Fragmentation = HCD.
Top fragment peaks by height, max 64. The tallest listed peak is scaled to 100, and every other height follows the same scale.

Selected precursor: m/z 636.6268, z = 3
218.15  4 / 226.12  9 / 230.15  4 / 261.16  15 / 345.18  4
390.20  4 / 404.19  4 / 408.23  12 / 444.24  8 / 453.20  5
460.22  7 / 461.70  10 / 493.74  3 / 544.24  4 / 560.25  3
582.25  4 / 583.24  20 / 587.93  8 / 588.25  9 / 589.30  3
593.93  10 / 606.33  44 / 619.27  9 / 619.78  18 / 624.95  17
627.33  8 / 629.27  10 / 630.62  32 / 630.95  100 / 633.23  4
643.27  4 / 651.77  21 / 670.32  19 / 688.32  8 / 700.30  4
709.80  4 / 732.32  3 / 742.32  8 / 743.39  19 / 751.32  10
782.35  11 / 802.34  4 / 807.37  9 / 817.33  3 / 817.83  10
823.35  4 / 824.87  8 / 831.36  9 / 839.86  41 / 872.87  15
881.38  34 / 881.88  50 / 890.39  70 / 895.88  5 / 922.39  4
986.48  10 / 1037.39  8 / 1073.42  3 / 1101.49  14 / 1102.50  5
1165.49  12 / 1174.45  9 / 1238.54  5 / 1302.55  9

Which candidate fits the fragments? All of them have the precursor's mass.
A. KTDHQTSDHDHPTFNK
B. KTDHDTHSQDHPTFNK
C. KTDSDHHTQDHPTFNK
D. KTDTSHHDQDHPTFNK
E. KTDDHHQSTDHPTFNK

Candidate D: KTDTSHHDQDHPTFNK. Count of matched b and y ions: 15 for A, 19 for B, 19 for C, 26 for D and 15 for E.

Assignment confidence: confident, 99%
Fragment ions: y2 +NK (261.16), y3 +F (408.23), y5 +PT (606.33), y6 +H (743.39), y8 +QD (986.48), y8++ (493.74), y9 +D (1101.49), y10 +H (1238.54), y10++ (619.78), y11++ +H (688.32), y13++ +TS (782.35), y14++ +D (839.86), y14+++ (560.25), y15++ +T (890.39), y15+++ (593.93), b2 +KT (230.15), b3 +D (345.18), b6 +TSH (670.32), b7 +H (807.37), b7++ (404.19), b8 +D (922.39), b8++ (461.70), b10 +QD (1165.49), b10++ (583.24), b11 +H (1302.55), b11++ (651.77), b12++ +P (700.30), b15++ +TFN (881.38), y5-NH3 (589.30), y14-NH3++ (831.36), y15-NH3++ (881.88), b8-NH3++ (453.20), b11-NH3++ (643.27), b13-NH3++ (742.32), b15-NH3++ (872.87), precursor-H2O+++ (630.62), precursor-NH3+++ (630.95), int PTFN (460.22)